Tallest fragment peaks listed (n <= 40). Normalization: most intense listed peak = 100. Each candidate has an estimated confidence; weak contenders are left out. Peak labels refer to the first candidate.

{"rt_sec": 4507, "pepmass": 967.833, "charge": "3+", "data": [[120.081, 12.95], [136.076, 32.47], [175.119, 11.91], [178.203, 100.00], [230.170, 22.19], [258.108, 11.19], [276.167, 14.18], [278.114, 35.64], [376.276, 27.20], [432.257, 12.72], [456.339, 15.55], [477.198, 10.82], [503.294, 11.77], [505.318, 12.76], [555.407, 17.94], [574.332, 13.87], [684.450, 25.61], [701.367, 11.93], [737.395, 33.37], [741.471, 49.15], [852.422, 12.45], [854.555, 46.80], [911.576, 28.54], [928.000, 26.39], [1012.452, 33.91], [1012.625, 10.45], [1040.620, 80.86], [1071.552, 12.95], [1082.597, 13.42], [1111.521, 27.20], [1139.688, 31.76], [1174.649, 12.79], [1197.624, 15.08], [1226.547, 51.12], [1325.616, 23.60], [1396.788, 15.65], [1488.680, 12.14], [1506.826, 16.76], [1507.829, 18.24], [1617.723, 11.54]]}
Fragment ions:
175.119  y1
276.167  y2
701.367  b4
1071.552  b7
1174.649  y10-CH4SO
120.081  Imm-F
230.170  intact tag
Call: (tmt)-DVEQLEQLIDNHDVIFLLM(ox)DTR
Confidence: about even, 60%
Other candidates: (tmt)-AMSM(ox)VSILTNTMEELEESRQK(tmt) (less likely, 10%)
Another sequence also explains some of the peaks.
Measured neutral mass: 2900.477 Da

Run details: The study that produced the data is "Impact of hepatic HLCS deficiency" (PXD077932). Material from Mus musculus was analysed. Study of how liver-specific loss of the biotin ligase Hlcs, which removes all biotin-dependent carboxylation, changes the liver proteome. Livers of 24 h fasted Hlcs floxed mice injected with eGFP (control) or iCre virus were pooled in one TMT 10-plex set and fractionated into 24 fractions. Conditions of this sample: run type: fraction series; material: liver; genotype: Hlcs floxed; time: 24 h fasted; tmt mix: eGFP-injected control and iCre-injected Hlcs liver knockout; fraction: 2. The digest was prepared with trypsin. MS2 spectra: HCD, acquired on Orbitrap Fusion Lumos.